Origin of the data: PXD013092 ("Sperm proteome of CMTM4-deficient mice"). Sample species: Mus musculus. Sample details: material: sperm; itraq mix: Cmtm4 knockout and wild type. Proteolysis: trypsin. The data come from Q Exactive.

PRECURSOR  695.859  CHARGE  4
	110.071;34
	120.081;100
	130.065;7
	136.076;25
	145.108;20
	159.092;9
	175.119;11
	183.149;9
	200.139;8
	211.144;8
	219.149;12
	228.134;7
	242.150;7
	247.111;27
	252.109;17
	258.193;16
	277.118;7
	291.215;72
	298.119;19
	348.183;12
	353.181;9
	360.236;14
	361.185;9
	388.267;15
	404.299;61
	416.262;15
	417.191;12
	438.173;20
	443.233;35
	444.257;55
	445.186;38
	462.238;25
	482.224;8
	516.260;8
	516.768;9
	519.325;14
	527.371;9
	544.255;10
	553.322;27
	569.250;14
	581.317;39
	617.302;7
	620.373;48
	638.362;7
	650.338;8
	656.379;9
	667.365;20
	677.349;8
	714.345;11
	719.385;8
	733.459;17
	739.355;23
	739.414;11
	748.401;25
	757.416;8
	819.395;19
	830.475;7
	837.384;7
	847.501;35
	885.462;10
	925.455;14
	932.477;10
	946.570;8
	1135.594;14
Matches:
1) [iTRAQ4plex]-LPDSVTFEEGALIEPLSVGIYAC[Carbamidomethyl]R | 90%
Calculated mass: 2779.4224 Da
Share of listed intensity explained: 23%
Bonds covered: 8 of 23
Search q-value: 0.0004
Observed mass: 2779.407 Da
Order not fixed by the main ion series: P2-V5, F7-E14, P15-L16, S17-V18, G19-I20, Y21-C23
What each peak is: 175.12 = y1+; 569.25 = y4+; 739.36 = y6+; 925.46 = y8+; 1135.59 = y10+; 258.19 = b1+; 656.38 = b5+; 757.42 = b6+; 638.36 = b5-H2O+; 739.41 = b6-H2O+; 242.15 = internal GAL; 120.08 = imm. F; 136.08 = imm. Y; 145.11 = whole tag